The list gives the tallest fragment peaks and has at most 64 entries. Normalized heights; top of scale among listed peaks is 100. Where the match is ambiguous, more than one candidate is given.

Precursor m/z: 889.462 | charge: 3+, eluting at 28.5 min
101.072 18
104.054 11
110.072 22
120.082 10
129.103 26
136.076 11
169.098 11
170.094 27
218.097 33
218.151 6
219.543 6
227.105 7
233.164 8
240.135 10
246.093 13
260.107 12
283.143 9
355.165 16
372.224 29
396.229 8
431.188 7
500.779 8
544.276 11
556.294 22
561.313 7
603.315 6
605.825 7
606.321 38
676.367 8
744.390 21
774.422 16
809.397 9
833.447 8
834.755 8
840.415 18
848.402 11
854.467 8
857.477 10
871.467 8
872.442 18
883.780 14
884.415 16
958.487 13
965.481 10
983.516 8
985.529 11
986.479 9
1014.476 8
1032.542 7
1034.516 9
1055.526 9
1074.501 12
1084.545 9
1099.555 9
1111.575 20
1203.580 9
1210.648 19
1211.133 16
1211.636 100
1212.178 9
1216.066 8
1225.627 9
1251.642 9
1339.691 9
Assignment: NMPAAEKPFLEQVPEQITVGDPQK
Estimated probability: 90%
Modified residues: none
Calculated monoisotopic mass: 2665.3422 Da
Matched intensity: 48%
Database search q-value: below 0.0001
From protein: Glycolate oxidase iron-sulfur subunit (DEACI_0107, A0A8S0WKM8)
Protein's organism: Acididesulfobacillus acetoxydans
Measured neutral mass: 2665.364 Da
Residues whose order the peaks leave open: N1-M2, P3-F9, E11-V13, P14-E15, T18-V19, G20-D21, P22-K24
Assigned peaks:
- imm(Q), 101.072
- imm(M), 104.054
- imm(F), 120.082
- y1-H2O, 129.103
- a2, 218.097
- internal PAA, 240.135
- b2, 246.093
- internal PEQ, 355.165
- y3, 372.224
- y5, 544.276
- y11²⁺, 606.321
- y7, 744.390
- y8, 857.477
- precursor-NH3³⁺, 883.780
- a9, 958.487
- y9, 985.529
- b9, 986.479
- b10, 1099.555
- y22²⁺, 1211.133
- y11, 1211.636
- b23-H2O²⁺, 1251.642

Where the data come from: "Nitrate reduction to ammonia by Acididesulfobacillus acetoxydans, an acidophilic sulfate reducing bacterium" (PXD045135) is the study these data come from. Biological source: Acididesulfobacillus acetoxydans. Sample conditions: strain: DSM 29876; material: cells; medium: anoxic basal medium with glycerol and yeast extract; time: mid-exponential phase; treatment: nitrate as electron acceptor (20 mM nitrate). Proteolytic enzyme: trypsin. Run on Orbitrap Exploris 480, fragmented with HCD.